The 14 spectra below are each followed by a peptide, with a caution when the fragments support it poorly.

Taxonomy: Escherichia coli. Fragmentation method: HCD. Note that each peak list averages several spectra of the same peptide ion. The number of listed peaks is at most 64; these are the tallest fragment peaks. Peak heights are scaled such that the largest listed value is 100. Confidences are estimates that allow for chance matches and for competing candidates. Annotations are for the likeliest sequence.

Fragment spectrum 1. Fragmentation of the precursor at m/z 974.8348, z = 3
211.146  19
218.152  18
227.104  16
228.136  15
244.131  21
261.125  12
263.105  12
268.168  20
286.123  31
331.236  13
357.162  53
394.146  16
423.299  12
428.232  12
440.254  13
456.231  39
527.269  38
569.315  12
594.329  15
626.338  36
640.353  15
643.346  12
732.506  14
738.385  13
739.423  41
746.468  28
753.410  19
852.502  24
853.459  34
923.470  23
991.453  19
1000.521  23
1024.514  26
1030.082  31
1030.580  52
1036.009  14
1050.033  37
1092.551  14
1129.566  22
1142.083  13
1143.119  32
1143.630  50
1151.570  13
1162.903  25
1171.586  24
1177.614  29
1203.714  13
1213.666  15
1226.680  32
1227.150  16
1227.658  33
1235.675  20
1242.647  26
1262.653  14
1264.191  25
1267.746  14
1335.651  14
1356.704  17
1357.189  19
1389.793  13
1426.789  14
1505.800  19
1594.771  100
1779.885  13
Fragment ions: 218.152: y2 +AK | 331.236: y3 +I | 923.470: y8 | 1024.514: y9 +T | 1171.586: y10 +F | 1594.771: y13 +PYY | 1779.885: y15 +GK | 1036.009: y17++ +YQ | 1092.551: y18++ +I | 1142.083: y19++ +V | 1177.614: y20++ +A | 1227.150: y21++ +V | 1262.653: y22++ +A | 211.146: b2 +IP | 268.168: b3 +G | 569.315: b6 +MAV | 640.353: b7 +A | 739.423: b8 +V | 852.502: b9 +I | 1143.630: b11 +YQ | 1000.521: b18++ | 286.123: internal-PGM | 357.162: internal-PGMA | 456.231: internal-PGMAV | 527.269: internal-PGMAVA | 1227.658: y21++ isotope
Sequences that fit:
1) IPGMAVAVIYQGKPYYFTWGYADIAK (0.99)
Mods: none
Matched intensity: 48%
Species: Escherichia coli

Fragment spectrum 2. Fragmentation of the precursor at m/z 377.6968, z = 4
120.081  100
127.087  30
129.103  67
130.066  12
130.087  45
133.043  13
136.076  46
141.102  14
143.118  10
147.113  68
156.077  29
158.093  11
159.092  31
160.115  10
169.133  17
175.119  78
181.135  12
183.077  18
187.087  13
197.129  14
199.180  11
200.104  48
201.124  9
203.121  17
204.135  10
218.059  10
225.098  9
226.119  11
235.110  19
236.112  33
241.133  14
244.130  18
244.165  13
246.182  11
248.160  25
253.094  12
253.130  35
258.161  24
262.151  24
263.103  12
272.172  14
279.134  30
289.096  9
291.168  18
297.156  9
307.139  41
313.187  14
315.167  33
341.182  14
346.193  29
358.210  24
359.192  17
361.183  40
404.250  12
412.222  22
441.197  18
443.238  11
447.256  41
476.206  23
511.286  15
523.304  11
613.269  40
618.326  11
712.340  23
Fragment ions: 175.119: y1 +R | 361.183: y3 +GE | 476.206: y4 +D | 613.269: y5 +H | 307.139: y5++ | 712.340: y6 +V | 244.130: b2 +KD | 315.167: b3 +A | 412.222: b4 +P | 511.286: b5 +V | 441.197: y7-NH3++ | 226.119: b2-H2O | 297.156: b3-H2O | 159.092: imm W
Sequences that fit:
1) KDAPVVWVHDGER (0.99)
Mods: none
Matched intensity: 26%
Species: Escherichia coli

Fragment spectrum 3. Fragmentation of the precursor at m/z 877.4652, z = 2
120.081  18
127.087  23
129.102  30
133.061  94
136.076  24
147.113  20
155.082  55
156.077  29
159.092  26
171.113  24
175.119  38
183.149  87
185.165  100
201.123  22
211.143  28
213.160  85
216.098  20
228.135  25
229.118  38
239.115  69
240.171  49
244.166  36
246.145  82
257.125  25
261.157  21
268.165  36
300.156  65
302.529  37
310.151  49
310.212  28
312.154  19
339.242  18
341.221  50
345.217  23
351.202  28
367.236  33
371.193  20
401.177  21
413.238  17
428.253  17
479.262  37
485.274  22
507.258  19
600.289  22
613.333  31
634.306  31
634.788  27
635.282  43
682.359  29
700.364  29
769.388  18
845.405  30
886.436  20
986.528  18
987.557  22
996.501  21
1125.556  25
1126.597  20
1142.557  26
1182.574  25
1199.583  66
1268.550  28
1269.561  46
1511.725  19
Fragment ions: 133.061: y1 +N | 246.145: y2 +L | 345.217: y3 +V | 213.160: b2 +IV | 341.221: b3 +Q | 428.253: b4 +S | 485.274: b5 +G | 613.333: b6 +Q | 700.364: b7 +S | 886.436: b8 +W | 1142.557: b10 +QQ | 1199.583: b11 +G | 228.135: y2-H2O | 229.118: y2-NH3 | 682.359: b7-H2O | 996.501: b9-H2O | 1182.574: b11-NH3 | 185.165: a2 | 268.165: internal-GPI | 310.212: internal-PIV | 367.236: internal-GPIV | 401.177: internal-QSGQ | 159.092: imm W
Sequences that fit:
1) IVQSGQSWQQGPIVLN (0.99)
Mods: none
Matched intensity: 42%
Species: Escherichia coli

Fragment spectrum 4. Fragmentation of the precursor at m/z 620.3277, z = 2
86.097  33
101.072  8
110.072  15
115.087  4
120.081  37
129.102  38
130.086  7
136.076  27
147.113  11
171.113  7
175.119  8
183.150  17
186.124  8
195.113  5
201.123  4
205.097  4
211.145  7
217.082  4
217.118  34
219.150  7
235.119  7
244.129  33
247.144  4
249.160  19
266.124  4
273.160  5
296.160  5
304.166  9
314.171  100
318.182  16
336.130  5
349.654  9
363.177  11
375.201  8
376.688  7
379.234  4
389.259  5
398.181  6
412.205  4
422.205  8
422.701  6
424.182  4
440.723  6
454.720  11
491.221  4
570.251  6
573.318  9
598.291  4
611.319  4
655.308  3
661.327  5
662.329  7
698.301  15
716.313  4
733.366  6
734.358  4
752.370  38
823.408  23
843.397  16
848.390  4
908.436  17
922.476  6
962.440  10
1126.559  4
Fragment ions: 147.113: y1 +K | 598.291: y5 | 655.308: y6 +G | 752.370: y7 +P | 376.688: y7++ | 823.408: y8 +A | 412.205: y8++ | 922.476: y9 +V | 1126.559: y11 +GF | 171.113: b2 +IG | 318.182: b3 +F | 129.102: y1-H2O | 130.086: y1-NH3 | 734.358: y7-H2O | 611.319: precursor-H2O++ | 304.166: internal-GFV | 363.177: internal-APGH | 375.201: internal-GFVA | 86.097: imm L/I | 101.072: imm Q | 110.072: imm H | 120.081: imm F
Sequences that fit:
1) IGFVAPGHEGQK (0.99)
Mods: none
Matched intensity: 39%

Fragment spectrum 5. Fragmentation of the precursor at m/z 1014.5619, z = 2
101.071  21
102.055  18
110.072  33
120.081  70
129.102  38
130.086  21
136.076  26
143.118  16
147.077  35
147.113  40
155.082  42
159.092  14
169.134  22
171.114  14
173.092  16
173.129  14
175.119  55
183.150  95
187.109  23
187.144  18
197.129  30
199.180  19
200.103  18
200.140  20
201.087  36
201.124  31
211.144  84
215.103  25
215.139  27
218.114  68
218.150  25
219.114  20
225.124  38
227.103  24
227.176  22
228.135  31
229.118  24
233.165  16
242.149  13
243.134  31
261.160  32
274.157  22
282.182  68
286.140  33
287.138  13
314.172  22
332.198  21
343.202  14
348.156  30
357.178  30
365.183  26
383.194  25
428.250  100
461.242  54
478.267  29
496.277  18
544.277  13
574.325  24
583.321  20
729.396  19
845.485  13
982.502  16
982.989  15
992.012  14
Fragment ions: 147.077: y1 +Q | 218.114: y2 +A | 428.250: y4 +PL | 729.396: y7 +PGF | 261.160: b2 +IF | 332.198: b3 +A | 461.242: b4 +E | 574.325: b5 +L | 845.485: b8 +LTG | 200.103: y2-H2O | 201.087: y2-NH3 | 314.172: y3-NH3 | 982.502: y10-NH3 | 233.165: a2 | 242.149: internal-GLA | 282.182: internal-PLA | 343.202: internal-TGLA | 348.156: internal-FAE | 583.321: internal-PGFPLA | 101.071: imm Q | 102.055: imm E | 120.081: imm F | 219.114: y2 isotope
Sequences that fit:
1) IFAELLTGLAAAQPGFPLAQ (0.90)
Mods: none
Matched intensity: 39%
Species: Escherichia coli

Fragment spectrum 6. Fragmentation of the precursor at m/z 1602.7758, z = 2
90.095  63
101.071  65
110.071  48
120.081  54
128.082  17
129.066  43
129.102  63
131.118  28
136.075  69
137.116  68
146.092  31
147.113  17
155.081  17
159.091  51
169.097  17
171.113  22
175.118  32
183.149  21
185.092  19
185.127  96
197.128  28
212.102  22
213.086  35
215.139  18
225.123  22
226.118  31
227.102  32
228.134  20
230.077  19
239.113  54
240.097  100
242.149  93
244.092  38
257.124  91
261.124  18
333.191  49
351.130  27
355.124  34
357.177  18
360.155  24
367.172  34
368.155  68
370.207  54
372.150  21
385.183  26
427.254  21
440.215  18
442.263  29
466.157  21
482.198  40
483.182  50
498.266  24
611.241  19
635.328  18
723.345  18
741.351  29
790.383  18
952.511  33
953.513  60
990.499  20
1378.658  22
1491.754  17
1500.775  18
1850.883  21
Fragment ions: 147.113: y1 +K | 333.191: y2 +W | 790.383: y6 | 990.499: y8 +SI | 1378.658: y12 | 1491.754: y13 +I | 1850.883: y16 +PDF | 242.149: b2 +IQ | 370.207: b3 +Q | 498.266: b4 +Q | 741.351: b6 +QD | 129.102: y1-H2O | 225.123: b2-NH3 | 723.345: b6-H2O | 357.177: internal-QDI | 360.155: internal-PDF | 372.150: internal-QQD | 385.183: internal-QQQ | 101.071: imm Q | 120.081: imm F | 159.091: imm W
Sequences that fit:
1) IQQQQDIDNGTLPDFISETASIRDADWK (0.90)
Mods: none
Matched intensity: 31%
Species: Escherichia coli

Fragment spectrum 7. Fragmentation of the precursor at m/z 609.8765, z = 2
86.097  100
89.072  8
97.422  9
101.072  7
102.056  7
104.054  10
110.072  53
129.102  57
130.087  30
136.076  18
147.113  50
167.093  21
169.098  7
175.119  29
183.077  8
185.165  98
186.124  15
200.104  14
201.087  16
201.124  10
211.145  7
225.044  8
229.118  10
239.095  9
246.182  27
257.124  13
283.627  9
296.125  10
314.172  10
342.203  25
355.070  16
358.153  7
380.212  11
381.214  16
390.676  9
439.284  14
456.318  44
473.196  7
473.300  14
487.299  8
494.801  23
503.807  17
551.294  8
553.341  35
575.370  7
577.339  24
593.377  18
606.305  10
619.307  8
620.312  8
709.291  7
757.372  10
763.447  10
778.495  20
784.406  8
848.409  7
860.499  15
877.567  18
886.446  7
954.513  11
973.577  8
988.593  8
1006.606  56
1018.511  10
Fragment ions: 147.113: y1 +K | 246.182: y2 +V | 186.124: b2 +KG | 381.214: b7++ | 860.499: b8 +V | 973.577: b9 +L | 487.299: b9++ | 129.102: y1-H2O | 130.087: y1-NH3 | 169.098: b2-NH3 | 342.203: internal-DII | 86.097: imm L/I
Sequences that fit:
1) KGDIIFSVLVK (0.99)
Mods: none
Matched intensity: 30%
Species: Escherichia coli

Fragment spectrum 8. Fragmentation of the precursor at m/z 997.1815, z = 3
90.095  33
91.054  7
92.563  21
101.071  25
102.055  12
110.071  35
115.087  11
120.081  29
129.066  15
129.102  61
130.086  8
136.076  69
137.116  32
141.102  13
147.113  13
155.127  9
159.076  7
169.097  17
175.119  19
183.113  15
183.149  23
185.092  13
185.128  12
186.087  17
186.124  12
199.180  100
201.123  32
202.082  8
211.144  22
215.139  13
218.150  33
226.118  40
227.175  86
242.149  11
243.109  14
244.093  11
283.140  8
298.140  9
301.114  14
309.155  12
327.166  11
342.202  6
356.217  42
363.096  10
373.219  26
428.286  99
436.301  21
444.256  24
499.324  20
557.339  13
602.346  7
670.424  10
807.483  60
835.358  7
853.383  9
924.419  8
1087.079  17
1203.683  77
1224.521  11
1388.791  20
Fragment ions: 175.119: y1 +R | 373.219: y3 +PT | 444.256: y4 +A | 557.339: y5 +L | 670.424: y6 +L | 807.483: y7 +H | 1203.683: y11 | 602.346: y11++ | 1388.791: y13 +GK | 1087.079: y20++ | 227.175: b2 +IL | 356.217: b3 +E | 199.180: a2 | 309.155: internal-PQT-H2O | 327.166: internal-PQT | 342.202: internal-LEV | 363.096: internal-SGCD | 101.071: imm Q | 102.055: imm E | 110.071: imm H
Sequences that fit:
1) ILEVSGCDPQTTELDGKPLADHLLAPTR (0.90)
Mods: none
Matched intensity: 43%
Species: Escherichia coli

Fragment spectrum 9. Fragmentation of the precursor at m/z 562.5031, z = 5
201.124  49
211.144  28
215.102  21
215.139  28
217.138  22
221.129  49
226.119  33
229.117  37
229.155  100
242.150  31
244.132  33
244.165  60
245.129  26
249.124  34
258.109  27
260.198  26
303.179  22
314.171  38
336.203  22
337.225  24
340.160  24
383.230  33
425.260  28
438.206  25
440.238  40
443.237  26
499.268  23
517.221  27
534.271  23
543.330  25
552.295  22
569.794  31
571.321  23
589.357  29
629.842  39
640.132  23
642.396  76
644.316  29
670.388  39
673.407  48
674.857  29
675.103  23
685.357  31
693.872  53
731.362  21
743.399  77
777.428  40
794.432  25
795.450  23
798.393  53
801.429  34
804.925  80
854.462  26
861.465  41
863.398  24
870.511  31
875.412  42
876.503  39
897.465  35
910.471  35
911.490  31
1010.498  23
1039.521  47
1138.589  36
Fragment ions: 303.179: y3 +GAR | 440.238: y4 +H | 731.362: y6 +YQ | 875.412: y8 +GS | 438.206: y8++ | 861.465: b16++ | 795.450: b15-NH3++
Sequences that fit:
1) IGENINIRRVAALEGDVLGSYQHGAR (0.60)

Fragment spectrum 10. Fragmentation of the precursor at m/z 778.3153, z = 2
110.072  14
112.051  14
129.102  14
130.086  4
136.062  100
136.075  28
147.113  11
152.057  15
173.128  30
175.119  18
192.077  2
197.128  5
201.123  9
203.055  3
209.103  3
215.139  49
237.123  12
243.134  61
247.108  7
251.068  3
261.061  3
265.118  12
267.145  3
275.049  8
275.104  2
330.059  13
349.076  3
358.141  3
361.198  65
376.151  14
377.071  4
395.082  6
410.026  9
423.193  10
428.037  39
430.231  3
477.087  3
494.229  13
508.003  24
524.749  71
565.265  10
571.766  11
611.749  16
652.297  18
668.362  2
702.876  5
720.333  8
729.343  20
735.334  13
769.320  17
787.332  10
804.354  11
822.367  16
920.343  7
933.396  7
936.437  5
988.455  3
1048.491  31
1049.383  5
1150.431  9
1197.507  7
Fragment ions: 147.113: y1 +K | 423.193: y3 +M(+15.99)E | 494.229: y4 +A | 565.265: y5 +A | 652.297: y6 +S | 920.343: y8 +ST(+79.97) | 1049.383: y9 +E | 1150.431: y10 +T | 243.134: b2 +IE | 129.102: y1-H2O | 130.086: y1-NH3 | 430.231: y4-CH4SO | 735.334: y7-H3PO4 | 769.320: y7-CH4SO | 822.367: y8-H3PO4 | 215.139: a2 | 136.075: imm Y
Sequences that fit:
1) IEYTEST(+79.97)SAAM(+15.99)EK (0.50)
2) IEYTES(+79.97)TSAAM(+15.99)EK (0.45)
Species: Escherichia coli

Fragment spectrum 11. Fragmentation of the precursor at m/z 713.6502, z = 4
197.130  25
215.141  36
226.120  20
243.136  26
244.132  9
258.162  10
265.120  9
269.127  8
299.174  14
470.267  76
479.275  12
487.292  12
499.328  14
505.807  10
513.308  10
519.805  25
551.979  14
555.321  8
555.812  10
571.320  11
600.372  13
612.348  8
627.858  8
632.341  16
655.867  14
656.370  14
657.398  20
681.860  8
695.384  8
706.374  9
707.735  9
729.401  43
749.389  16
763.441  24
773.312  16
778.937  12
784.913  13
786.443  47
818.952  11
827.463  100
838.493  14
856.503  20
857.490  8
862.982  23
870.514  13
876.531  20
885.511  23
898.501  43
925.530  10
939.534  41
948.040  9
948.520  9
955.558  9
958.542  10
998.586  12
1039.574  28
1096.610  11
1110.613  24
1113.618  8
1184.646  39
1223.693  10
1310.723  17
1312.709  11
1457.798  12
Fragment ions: 838.493: y8 | 925.530: y9 +S | 1039.574: y10 +N | 1110.613: y11 +A | 555.812: y11++ | 1223.693: y12 +L | 612.348: y12++ | 1310.723: y13 +S | 655.867: y13++ | 1457.798: y14 +F | 729.401: y14++ | 778.937: y15++ +V | 827.463: y16++ +P | 551.979: y16+++ | 862.982: y17++ +A | 898.501: y18++ +A | 948.040: y19++ +V | 856.503: b10 | 479.275: b11++ +T | 818.952: y16-NH3++ | 1096.610: y23-NH3++ | 939.534: b11-H2O | 470.267: b11-H2O++ | 519.805: b12-H2O++ | 555.321: b13-H2O++ | 197.130: internal-PV | 215.141: internal-TL | 226.120: internal-PQ | 244.132: internal-AAT | 299.174: internal-LAN | 656.370: y13++ isotope
Sequences that fit:
1) KATLATGAAATVAAPVFSLANSGGPRPQVK (0.90)
Mods: none
Matched intensity: 60%
Species: Escherichia coli

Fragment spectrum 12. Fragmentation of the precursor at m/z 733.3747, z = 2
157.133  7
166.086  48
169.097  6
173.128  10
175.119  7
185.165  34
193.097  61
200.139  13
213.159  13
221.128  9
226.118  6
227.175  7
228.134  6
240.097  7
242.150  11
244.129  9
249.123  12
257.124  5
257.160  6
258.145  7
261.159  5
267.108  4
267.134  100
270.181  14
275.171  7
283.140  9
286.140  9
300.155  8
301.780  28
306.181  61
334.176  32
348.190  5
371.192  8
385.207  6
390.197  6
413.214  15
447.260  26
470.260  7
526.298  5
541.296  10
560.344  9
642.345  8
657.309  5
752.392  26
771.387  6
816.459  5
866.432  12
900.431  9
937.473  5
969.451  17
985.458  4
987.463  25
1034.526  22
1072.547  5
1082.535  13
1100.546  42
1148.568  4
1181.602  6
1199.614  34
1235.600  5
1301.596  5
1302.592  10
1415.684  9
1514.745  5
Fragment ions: 166.086: y1 +F | 267.134: y2 +T | 244.129: b2 +KD | 541.296: b5 +PSL | 642.345: b6 +T | 771.387: b7 +E | 900.431: b8 +E | 987.463: b9 +S | 1100.546: b10 +L | 1199.614: b11 +V | 249.123: y2-H2O | 348.190: y3-H2O | 226.118: b2-H2O | 969.451: b9-H2O | 1082.535: b10-H2O | 1181.602: b11-H2O | 1072.547: a10 | 657.309: internal-PSLTEE
Sequences that fit:
1) KDPSLTEESLVTF (0.99)
Mods: none
Matched intensity: 38%
Species: Escherichia coli

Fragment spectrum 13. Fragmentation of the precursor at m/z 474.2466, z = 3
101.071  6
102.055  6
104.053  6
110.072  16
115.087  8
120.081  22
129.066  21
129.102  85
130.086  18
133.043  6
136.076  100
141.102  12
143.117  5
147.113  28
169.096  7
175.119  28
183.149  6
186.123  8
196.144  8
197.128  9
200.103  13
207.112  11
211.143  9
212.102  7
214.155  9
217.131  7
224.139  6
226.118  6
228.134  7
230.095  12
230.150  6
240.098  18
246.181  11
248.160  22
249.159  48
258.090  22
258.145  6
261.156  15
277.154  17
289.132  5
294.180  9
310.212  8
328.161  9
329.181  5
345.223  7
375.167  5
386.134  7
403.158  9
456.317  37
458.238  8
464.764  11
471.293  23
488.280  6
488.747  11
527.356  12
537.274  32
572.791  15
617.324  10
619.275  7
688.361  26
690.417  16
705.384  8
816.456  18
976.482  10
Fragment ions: 175.119: y1 +R | 488.280: y4 +ELA | 617.324: y5 +E | 688.361: y6 +A | 816.456: y7 +K | 976.482: y8 +C(+57.02) | 488.747: y8++ | 537.274: y9++ +P | 572.791: y10++ +A | 277.154: b2 +IY | 249.159: a2 | 329.181: internal-KAE | 102.055: imm E | 133.043: imm C(cam) | 136.076: imm Y
Sequences that fit:
1) IYAPC(+57.02)KAEELAR (0.99)
Mods: carbamidomethylation on C5
Matched intensity: 35%
Species: Escherichia coli

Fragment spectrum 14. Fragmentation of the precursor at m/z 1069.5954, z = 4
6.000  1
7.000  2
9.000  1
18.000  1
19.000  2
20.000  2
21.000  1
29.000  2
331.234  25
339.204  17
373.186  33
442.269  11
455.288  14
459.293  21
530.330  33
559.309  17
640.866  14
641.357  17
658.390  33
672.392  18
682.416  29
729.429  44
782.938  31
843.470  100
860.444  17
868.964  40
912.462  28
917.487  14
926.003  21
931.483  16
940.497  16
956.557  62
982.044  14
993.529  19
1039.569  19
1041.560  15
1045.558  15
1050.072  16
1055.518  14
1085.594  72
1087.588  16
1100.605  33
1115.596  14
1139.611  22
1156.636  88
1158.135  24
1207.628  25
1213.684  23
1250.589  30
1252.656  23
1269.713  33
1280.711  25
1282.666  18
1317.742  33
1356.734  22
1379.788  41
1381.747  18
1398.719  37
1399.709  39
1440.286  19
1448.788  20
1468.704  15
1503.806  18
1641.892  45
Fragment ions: 331.234: y3 +LAK | 459.293: y4 +Q | 530.330: y5 +A | 658.390: y6 +Q | 729.429: y7 +A | 843.470: y8 +N | 956.557: y9 +L | 1085.594: y10 +E | 1156.636: y11 +A | 1269.713: y12 +I | 1641.892: y15 +PFQ | 993.529: y18++ +DKT | 1050.072: y19++ +I | 1100.605: y20++ +T | 1213.684: y22++ +LL | 1448.788: y27++ | 455.288: b4 | 682.416: b6 +NI | 1039.569: b9 +KDN | 1280.711: b11 +QL | 640.866: b11++ | 1379.788: b12 +V | 782.938: b14++ +NA | 868.964: b16++ +GD | 982.044: b18++ +LL | 1317.742: b24++ | 1503.806: b27++ +PFQ | 442.269: y4-NH3 | 641.357: y6-NH3 | 1139.611: y11-NH3 | 1041.560: y19-NH3++ | 1440.286: y27-NH3++ | 860.444: b16-NH3++ | 373.186: internal-PFQ
Sequences that fit:
1) IVELNIKDNQLVNAGDLLLTIDKTPFQIAELNAQAQLAK (0.99)
Mods: none
Matched intensity: 70%
Species: Escherichia coli